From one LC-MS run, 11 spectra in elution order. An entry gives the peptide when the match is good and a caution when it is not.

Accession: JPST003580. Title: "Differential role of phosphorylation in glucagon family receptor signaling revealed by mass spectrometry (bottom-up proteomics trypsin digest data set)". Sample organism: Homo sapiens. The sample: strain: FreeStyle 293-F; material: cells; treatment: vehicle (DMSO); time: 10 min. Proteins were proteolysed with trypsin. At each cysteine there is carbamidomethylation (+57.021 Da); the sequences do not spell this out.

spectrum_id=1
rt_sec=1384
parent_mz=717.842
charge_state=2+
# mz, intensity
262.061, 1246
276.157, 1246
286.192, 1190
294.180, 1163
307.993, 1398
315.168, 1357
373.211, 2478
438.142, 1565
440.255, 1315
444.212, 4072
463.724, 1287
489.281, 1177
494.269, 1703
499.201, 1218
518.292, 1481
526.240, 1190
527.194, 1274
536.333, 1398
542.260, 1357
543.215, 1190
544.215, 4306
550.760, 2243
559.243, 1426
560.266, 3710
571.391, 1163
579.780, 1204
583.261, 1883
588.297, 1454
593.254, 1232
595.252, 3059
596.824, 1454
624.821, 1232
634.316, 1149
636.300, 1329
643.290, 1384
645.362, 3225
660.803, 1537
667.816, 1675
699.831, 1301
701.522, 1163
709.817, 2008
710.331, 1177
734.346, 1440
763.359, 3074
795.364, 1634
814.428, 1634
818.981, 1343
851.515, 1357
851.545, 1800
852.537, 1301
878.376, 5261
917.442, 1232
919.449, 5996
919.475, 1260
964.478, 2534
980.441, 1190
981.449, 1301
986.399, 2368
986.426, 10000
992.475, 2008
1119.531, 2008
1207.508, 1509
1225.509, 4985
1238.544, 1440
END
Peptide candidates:
1. DSIQLDEDSERK	90%
Modifications: none
Explained intensity: 18%
Identified fragments: y2-NH3 286.192, b4 444.212, y9 2+ 560.266, y5 634.316, y6 763.359, y7 878.376, b9-NH3 986.399, y9 1119.531

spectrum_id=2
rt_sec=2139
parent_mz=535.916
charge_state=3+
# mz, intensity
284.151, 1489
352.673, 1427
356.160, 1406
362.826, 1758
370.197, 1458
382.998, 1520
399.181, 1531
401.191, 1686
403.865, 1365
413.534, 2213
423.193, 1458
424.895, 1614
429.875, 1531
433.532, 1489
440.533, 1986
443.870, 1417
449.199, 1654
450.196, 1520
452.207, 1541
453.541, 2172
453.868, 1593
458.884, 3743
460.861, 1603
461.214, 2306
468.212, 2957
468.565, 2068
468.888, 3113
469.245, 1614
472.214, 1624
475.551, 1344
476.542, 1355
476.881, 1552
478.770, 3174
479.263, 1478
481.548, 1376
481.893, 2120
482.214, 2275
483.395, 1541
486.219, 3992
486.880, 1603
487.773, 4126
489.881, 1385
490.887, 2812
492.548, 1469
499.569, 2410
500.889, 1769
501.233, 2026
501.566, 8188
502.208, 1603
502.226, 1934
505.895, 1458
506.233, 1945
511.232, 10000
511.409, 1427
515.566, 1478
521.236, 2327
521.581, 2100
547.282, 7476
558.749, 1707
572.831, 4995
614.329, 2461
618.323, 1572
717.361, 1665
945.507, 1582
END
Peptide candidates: none found

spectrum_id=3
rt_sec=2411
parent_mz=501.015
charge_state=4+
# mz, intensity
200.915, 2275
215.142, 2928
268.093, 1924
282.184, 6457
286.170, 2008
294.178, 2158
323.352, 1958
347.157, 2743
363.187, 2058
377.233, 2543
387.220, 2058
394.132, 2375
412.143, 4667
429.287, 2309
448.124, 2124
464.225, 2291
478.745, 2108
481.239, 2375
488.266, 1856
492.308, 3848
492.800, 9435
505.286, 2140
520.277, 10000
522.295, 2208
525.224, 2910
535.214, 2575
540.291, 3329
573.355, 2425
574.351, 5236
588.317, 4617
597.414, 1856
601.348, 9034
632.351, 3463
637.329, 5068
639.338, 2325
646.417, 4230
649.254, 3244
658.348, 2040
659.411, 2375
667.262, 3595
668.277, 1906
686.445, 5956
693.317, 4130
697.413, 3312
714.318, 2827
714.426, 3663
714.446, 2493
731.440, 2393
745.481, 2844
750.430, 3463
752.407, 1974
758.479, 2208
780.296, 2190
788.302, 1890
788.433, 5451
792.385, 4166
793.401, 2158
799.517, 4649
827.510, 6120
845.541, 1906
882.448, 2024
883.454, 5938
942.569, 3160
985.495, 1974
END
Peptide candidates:
1. LCNHPALVLTPQHPEFK	90%
Modifications: only the fixed ones
Explained intensity: 11%
Identified fragments: y2 294.178, b6 2+ 347.157, y4 520.277, b4 525.224, b6 693.317, y7 882.448

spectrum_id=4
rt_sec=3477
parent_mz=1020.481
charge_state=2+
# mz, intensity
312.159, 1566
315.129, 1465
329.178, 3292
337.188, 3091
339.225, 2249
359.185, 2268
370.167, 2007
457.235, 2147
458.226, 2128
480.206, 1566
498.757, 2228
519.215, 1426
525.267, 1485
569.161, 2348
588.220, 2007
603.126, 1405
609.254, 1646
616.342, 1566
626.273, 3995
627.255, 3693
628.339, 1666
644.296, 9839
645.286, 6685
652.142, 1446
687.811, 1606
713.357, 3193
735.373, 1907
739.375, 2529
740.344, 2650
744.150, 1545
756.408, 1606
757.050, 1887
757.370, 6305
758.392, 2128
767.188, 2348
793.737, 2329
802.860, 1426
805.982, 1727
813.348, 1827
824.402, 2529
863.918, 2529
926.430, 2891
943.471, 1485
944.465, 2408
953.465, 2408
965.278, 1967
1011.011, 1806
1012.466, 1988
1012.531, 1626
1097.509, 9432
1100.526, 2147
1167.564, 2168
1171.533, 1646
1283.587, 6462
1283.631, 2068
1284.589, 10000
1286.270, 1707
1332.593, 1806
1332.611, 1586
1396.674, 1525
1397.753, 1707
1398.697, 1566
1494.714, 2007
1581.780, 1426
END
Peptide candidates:
1. ENITDAIWGSESNYEAIK	90%
Modifications: none
Explained intensity: 42%
Identified fragments: a3 329.178, b4 458.226, b6-H2O 626.273, b6-NH3 627.255, b6 644.296, b7-H2O 739.375, b7-NH3 740.344, b7 757.370, y7 824.402, b8-NH3 926.430, y8 953.465, y10 1097.509, y11 1283.587, y11 13C 1284.589, y12 1396.674

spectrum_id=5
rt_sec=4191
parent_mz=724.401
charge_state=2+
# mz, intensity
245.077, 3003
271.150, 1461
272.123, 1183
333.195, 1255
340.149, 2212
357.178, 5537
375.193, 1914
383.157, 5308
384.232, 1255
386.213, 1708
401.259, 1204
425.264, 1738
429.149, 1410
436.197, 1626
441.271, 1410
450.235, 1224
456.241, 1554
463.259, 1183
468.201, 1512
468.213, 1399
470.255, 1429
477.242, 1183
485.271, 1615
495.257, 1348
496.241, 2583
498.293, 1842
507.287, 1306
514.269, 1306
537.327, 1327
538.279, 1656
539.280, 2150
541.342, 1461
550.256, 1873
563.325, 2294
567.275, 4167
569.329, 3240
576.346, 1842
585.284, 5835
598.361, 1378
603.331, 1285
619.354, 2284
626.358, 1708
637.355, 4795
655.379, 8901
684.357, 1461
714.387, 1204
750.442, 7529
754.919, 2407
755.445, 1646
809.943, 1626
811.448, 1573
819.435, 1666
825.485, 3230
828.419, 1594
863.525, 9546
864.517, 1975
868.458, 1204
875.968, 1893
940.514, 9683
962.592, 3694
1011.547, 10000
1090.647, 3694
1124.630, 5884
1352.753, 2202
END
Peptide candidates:
1. EDLQVLIVDYLK	90%
Modifications: none
Explained intensity: 34%
Identified fragments: b2 245.077, b3-H2O 340.149, DLQ internal 357.178, LIVD internal 441.271, b4-H2O 468.213, y4 538.279, b5-H2O 567.275, b5 585.284, y5-H2O 619.354, y5 637.355, y6 750.442, b7 811.448, y7 863.525, y8 962.592, y9 1090.647

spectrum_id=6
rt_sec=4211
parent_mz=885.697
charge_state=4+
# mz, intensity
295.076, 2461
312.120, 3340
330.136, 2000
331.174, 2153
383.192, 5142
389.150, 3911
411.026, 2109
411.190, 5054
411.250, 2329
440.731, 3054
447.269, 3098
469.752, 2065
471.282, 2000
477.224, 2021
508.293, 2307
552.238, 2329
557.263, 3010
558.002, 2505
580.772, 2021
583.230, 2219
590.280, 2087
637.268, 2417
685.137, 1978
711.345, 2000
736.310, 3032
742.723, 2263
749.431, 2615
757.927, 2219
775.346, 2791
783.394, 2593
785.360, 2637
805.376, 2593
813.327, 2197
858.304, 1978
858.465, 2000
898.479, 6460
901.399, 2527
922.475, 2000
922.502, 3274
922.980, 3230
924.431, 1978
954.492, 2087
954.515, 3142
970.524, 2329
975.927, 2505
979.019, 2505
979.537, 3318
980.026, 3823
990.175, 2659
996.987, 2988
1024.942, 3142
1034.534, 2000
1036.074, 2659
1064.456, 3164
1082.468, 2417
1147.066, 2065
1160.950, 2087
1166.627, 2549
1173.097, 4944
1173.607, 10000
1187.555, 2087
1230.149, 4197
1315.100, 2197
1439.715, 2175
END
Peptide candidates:
1. EEAVQTFNYLCDLIESNHPIVLGPNNTNLPK	90%
Modifications: only the fixed ones
Explained intensity: 36%
Identified fragments: b3-H2O 312.120, b3 330.136, LCD internal 389.150, b4-H2O 411.190, y8-NH3 2+ 440.731, HPIV internal 447.269, b5 557.263, y7-NH3 783.394, b7 805.376, b8-H2O 901.399, y17 2+ 922.475, y17 2+ 13C 922.980, y9 954.492, y18-NH3 2+ 970.524, y18 2+ 979.019, b9-H2O 1064.456, b9 1082.468, y21 2+ 1173.097, y21 2+ 13C 1173.607, b20 2+ 1187.555

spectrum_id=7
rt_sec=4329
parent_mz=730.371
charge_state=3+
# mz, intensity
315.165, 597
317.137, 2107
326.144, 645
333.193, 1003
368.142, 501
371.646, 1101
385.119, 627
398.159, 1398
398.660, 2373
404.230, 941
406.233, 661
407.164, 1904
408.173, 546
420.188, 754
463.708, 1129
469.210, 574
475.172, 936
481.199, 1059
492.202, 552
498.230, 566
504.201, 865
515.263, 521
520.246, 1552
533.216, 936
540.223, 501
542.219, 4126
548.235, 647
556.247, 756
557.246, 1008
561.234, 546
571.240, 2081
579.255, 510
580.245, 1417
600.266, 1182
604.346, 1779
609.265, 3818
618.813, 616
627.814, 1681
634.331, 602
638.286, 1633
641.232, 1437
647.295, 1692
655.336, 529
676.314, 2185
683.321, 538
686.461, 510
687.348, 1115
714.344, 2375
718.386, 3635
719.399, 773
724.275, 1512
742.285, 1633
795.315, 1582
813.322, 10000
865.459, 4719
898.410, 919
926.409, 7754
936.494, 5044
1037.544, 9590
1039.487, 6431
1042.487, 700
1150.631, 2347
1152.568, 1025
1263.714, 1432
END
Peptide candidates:
1. HEDVCTALLITAFNSLAWK	99%
Modifications: only the fixed ones
Explained intensity: 62%
Identified fragments: NSL internal 315.165, y2 333.193, b6 2+ 371.646, b7-H2O 2+ 398.159, y3 404.230, b7 2+ 407.164, AFNS internal 420.188, b8 2+ 463.708, b4 481.199, b9 2+ 520.246, y5 604.346, b5 641.232, y6 718.386, b6-H2O 724.275, b6 742.285, b7-H2O 795.315, b7 813.322, y7 865.459, a8 898.410, b8 926.409, y8 936.494, y9 1037.544, b9 1039.487, y10 1150.631, b10 1152.568, y11 1263.714

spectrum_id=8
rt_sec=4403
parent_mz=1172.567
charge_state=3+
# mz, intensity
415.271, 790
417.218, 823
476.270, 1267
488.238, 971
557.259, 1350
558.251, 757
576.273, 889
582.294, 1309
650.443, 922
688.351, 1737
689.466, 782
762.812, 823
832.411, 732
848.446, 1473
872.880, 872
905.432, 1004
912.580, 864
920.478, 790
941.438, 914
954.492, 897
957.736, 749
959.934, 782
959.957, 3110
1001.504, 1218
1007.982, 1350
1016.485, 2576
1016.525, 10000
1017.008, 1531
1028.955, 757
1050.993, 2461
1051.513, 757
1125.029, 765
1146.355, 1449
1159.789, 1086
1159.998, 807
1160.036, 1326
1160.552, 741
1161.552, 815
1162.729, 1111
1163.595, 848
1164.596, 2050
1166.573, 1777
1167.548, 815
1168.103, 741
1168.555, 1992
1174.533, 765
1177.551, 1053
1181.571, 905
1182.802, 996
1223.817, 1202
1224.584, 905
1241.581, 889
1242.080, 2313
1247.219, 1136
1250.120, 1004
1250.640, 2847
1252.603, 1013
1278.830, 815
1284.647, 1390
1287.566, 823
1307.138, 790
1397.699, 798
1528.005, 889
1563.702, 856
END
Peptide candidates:
1. LSGTESISENDPFWNQLLSFSFPAPTSSSELK	90%
Modifications: none
Explained intensity: 30%
Identified fragments: y4 476.270, b5 488.238, b6-H2O 557.259, y11 2+ 582.294, b7 688.351, y8 848.446, y10 1016.525, y11 1163.595, p-H2O 3+ 1166.573, y12 1250.640, y13 1397.699, b14 1563.702

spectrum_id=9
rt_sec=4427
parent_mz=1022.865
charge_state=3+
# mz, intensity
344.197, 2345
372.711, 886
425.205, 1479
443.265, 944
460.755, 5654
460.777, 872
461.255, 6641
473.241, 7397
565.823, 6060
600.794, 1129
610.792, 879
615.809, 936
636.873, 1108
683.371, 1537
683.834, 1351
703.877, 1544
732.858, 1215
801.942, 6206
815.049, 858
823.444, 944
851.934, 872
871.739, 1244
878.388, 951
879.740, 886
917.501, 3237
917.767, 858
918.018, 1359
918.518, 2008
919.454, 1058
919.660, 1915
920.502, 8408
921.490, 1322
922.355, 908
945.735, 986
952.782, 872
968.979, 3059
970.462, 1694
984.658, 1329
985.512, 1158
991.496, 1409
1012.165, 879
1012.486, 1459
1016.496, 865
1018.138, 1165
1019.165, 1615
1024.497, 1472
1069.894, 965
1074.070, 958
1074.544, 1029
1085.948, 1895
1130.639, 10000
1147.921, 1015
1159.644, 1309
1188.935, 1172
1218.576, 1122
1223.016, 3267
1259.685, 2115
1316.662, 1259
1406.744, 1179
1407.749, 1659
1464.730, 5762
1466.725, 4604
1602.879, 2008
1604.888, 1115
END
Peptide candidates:
1. YAQDEHLITFFVPVFEPLPPQYFIR	90%
Modifications: none
Explained intensity: 58%
Identified fragments: FVP internal 344.197, FVPV internal 443.265, y7 2+ 460.755, y7 2+ 13C 461.255, PVFE internal 473.241, y9 2+ 565.823, b10-H2O 2+ 600.794, y11 2+ 703.877, b12 2+ 732.858, y13 2+ 801.942, y6 823.444, y7 920.502, b16 2+ 968.979, b8 970.462, y9 1130.639, b10 1218.576, y10 1259.685, b22 2+ 1316.662, y11 1406.744, y23-H2O 2+ 1407.749, b12 1464.730, y13 1602.879

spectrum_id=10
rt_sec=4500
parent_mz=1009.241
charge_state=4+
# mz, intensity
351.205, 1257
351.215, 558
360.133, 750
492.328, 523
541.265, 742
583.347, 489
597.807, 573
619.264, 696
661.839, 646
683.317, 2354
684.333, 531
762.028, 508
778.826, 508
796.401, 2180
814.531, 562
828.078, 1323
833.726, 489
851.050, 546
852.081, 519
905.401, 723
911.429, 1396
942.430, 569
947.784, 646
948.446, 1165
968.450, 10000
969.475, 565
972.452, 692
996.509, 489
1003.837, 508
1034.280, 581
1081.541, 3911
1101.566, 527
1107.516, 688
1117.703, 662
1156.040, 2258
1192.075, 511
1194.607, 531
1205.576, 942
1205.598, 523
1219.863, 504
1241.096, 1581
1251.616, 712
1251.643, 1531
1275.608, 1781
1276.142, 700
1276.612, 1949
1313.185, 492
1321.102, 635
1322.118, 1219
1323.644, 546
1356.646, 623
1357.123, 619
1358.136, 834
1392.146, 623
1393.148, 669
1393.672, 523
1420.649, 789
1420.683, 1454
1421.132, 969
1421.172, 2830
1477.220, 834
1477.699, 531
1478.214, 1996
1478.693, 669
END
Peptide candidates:
1. VEFILSFIDHIAGDEDHTDGVVACAAGLIGDLCTAFGK	90%
Modifications: only the fixed ones
Explained intensity: 49%
Identified fragments: y3 351.205, CAAG internal 360.133, y10 2+ 541.265, y11 2+ 597.807, y13 2+ 661.839, y6 683.317, y7 796.401, y8 911.429, y9 968.450, y10 1081.541, b21 2+ 1156.040, y11 1194.607, b22 2+ 1205.576, b23 2+ 1241.096, y12 1251.643, b24 2+ 1321.102, b25 2+ 1356.646, b26 2+ 1392.146, b27 2+ 1420.649, b28 2+ 1477.220

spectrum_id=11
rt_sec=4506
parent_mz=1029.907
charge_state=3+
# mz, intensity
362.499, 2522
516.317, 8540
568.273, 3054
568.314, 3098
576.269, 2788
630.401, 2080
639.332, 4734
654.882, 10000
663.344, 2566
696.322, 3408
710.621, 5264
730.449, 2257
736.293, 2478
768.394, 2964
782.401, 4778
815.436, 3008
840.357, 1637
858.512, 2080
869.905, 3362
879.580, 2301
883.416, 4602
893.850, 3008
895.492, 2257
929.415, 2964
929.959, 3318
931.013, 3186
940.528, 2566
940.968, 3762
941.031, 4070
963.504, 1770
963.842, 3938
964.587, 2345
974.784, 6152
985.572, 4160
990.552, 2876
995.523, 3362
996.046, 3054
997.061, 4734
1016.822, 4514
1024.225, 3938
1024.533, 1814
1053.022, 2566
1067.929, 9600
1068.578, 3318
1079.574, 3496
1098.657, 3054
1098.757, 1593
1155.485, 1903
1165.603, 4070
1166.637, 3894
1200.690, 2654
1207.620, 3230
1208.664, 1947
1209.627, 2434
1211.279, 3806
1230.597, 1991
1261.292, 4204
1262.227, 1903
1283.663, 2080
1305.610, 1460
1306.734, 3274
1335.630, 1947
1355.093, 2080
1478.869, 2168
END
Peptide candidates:
1. LTHESLTALEIPNDLLQTIQDLILDLR	90%
Modifications: none
Explained intensity: 23%
Identified fragments: y4 516.317, b5 568.273, b6-H2O 663.344, b7 782.401, b15-H2O 2+ 815.436, y16 2+ 940.528, y16 2+ 13C 941.031, y8 985.572, b18 2+ 995.523, y17 2+ 997.061, p-NH3 3+ 1024.225, y9 1098.657, b11 1208.664